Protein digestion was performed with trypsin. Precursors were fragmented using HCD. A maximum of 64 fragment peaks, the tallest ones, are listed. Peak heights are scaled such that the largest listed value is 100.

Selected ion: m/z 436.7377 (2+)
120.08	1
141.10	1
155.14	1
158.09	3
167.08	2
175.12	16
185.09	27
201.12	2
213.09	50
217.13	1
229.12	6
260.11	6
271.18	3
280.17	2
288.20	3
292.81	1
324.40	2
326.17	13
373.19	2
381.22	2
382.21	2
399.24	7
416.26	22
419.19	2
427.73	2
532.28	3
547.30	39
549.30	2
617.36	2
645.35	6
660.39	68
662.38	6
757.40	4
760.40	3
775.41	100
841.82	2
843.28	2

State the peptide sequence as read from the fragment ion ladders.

The precursor, m/z 436.7377 with charge state 2+, has neutral mass 871.461 Da.

Reading the y ions from the C-terminus, with water plus a proton (19.018) as the start:
y1 175.12: +156.10 = R
y2 288.20: +113.08 = L/I
y3 416.26: +128.06 = Q
y4 547.30: +131.04 = M
y5 660.39: +113.09 = L/I
y6 775.41: +115.02 = D
From the final y ion to the whole peptide (MH+): 97.06 = P

Beginning at a proton (1.007), read the b ions from the N-terminus:
b2 213.09: +212.08 = tentatively D + P, order unknown
b3 326.17: +113.08 = L/I

The peptide matched here is PDLMQLR; its mass is calculated as 871.459 Da. Telling L from I takes more than these masses.

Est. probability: 99%
Interpreted peaks: 158.09: y1-NH3 | 175.12: y1 | 185.09: a2 | 201.12: int DL-CO | 213.09: b2 | 229.12: int DL | 260.11: int MQ | 271.18: y2-NH3 | 288.20: y2 | 326.17: b3 | 373.19: int LMQ | 399.24: y3-NH3 | 416.26: y3 | 427.73: precursor-H2O++ | 547.30: y4 | 660.39: y5 | 757.40: y6-H2O | 775.41: y6